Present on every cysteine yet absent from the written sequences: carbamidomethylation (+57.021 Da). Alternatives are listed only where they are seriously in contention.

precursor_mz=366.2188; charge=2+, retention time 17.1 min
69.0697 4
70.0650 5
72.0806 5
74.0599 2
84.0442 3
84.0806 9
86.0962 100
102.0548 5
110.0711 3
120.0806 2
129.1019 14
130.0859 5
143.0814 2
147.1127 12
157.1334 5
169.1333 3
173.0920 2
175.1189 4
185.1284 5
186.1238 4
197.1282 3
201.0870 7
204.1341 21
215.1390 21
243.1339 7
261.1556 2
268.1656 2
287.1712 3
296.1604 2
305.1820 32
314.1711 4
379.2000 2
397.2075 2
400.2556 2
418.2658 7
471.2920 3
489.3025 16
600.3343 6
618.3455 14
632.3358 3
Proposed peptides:
  IEALTGK, very strong
Modified residues: none; Theoretical neutral mass: 730.4225 Da; Explained intensity: 89%; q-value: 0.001; Protein's organism: Toxoplasma gondii; Residues whose order the peaks leave open: none
Peak assignments: imm T at 74.06, imm E-H2O at 84.04, imm K-NH3 at 84.08, imm L/I at 86.10, imm E at 102.05, y1-H2O at 129.10, y1-NH3 at 130.09, y1 at 147.11, int AL-CO at 157.13, int EA-CO at 173.09, int AL at 185.13, y2-H2O at 186.12, int EA at 201.09, y2 at 204.13, a2 at 215.14, b2 at 243.13, y3-H2O at 287.17, b3-H2O at 296.16, y3 at 305.18, b3 at 314.17, y4-H2O at 400.26, y4 at 418.27, y5-H2O at 471.29, y5 at 489.30, y6-H2O at 600.33, y6 at 618.35

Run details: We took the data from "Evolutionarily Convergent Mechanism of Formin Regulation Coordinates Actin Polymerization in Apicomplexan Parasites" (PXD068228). Organism(s): Toxoplasma gondii ME49. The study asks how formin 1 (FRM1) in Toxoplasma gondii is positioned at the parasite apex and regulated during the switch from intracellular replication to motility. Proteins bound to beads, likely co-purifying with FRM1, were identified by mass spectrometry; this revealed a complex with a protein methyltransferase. Experimental condition: strain: ME49; extract: in-gel tryptic digest. For digestion, trypsin was used. Instrument used: Orbitrap Eclipse.